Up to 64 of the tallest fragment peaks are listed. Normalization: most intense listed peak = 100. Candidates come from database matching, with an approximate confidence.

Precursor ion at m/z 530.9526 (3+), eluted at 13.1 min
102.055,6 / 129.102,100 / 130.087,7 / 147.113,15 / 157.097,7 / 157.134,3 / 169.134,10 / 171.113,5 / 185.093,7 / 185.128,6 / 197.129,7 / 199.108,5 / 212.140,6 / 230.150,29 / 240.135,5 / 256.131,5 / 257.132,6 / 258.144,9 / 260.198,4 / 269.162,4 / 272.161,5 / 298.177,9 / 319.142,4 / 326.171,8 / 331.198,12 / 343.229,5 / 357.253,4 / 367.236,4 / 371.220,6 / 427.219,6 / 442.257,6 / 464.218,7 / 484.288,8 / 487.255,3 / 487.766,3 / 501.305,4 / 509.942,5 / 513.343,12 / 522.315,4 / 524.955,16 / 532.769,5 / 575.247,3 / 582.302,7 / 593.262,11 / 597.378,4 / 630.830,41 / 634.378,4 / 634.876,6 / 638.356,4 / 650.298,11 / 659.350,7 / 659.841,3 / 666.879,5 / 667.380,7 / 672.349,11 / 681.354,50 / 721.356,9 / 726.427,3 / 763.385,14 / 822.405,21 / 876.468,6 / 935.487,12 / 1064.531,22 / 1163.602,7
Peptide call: TKTPVEITKEGMEK, almost certain
PTMs: none; Calculated mass: 1589.8335 Da; Share of listed intensity explained: 69%; Bond coverage: 10 of 13; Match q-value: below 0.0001; Protein's organism: Methanococcus maripaludis; Neutral mass: 1589.836 Da; Stretches of unproven order: T1-K2, G11-E13
Peak identities: 147.113 -> y1 | 464.218 -> y4 | 593.262 -> y5 | 721.356 -> y6 | 822.405 -> y7 | 935.487 -> y8 | 1064.531 -> y9 | 532.769 -> y9²⁺ | 1163.602 -> y10 | 582.302 -> y10²⁺ | 630.830 -> y11²⁺ | 681.354 -> y12²⁺ | 230.150 -> b2 | 331.198 -> b3 | 129.102 -> y1-H2O | 130.087 -> y1-NH3 | 258.144 -> y2-H2O | 575.247 -> y5-H2O | 672.349 -> y12-H2O²⁺ | 212.140 -> b2-H2O | 157.097 -> b3-H2O²⁺ | 638.356 -> b6-H2O | 169.134 -> PV-CO internal | 171.113 -> TP-CO internal | 197.129 -> PV internal | 199.108 -> TP internal | 298.177 -> TPV internal | 326.171 -> PVE internal | 427.219 -> TPVE internal | 102.055 -> Imm-E

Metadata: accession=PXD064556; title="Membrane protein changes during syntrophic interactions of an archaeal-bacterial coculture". Species in the dataset: Nitratidesulfovibrio vulgaris str. Hildenborough and Methanococcus maripaludis S2. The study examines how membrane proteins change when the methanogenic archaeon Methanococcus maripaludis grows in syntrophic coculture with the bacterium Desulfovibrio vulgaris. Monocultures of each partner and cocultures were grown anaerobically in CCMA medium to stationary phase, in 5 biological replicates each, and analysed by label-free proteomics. Sample conditions: treatment: monoculture; material: whole cells; medium: CCMA medium, anaerobic, 37 °C; time: stationary phase. The proteins had been digested by trypsin. Setup: Orbitrap Exploris 480, HCD.